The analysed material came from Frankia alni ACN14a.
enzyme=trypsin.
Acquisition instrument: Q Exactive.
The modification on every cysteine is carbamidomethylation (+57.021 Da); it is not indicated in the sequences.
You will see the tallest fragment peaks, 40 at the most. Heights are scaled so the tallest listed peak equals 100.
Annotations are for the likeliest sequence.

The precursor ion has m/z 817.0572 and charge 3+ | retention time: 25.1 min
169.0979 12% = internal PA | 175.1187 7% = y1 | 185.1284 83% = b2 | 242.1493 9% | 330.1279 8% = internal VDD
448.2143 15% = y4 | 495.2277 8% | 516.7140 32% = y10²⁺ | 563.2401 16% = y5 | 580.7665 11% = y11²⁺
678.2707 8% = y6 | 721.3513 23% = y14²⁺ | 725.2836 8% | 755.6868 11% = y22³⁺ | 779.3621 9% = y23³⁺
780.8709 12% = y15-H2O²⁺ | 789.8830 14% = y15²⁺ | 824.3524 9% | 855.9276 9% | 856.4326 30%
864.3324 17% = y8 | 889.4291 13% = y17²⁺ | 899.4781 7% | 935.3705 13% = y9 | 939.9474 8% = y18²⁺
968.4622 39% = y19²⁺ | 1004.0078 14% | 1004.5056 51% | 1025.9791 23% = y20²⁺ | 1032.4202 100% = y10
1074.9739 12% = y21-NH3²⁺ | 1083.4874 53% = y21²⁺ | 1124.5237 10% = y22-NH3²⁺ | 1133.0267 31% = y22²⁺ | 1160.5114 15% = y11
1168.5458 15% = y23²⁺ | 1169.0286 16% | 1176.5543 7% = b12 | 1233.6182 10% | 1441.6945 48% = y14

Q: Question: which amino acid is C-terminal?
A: Arginine, symbol R.

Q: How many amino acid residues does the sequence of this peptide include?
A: 24 residues.

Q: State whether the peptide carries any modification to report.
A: No reportable modification.

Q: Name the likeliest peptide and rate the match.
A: IAVDDGTAQHPALKPAGEDDESGR - firm